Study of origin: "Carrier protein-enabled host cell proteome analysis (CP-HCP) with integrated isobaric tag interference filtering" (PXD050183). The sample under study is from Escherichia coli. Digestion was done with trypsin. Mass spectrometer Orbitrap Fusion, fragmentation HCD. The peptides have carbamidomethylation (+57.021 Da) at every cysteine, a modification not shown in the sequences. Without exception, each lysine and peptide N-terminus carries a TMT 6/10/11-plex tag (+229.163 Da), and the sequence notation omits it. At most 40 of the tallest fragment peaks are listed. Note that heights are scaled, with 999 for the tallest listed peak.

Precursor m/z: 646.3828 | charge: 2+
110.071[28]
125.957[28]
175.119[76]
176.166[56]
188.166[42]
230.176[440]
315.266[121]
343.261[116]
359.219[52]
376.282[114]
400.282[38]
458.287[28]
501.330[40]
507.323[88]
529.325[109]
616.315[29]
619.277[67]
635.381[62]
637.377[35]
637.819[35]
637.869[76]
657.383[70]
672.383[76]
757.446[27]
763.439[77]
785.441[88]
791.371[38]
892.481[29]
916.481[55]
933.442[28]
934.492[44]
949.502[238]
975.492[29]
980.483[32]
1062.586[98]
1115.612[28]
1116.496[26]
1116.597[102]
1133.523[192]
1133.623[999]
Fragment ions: y1 376.282, y2 507.323, y3 635.381, y4 763.439, y5 892.481, y6 949.502, b1 343.261, b2 400.282, b3 529.325, b4 657.383, b5 785.441, b6 916.481, a1 315.266, a3 501.330, a5 757.446, p-H2O(2+) 637.377, p-NH3(2+) 637.869
Putative IDs:
1) IGEQQMK, probability 0.99
PTMs: only the fixed ones
Chemical formula: C50[13C]8H100N12[15N]2O16S
Precursor error: +10.7 ppm
Share of listed intensity explained: 35%
Bond coverage: 6 of 6
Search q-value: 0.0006
Protein: Cytosol aminopeptidase (pepA, P68768)
Position in protein: 223-229
Protein's organism: Escherichia coli
Termini: one end was not made by the enzyme
Residues the ladder does not order: none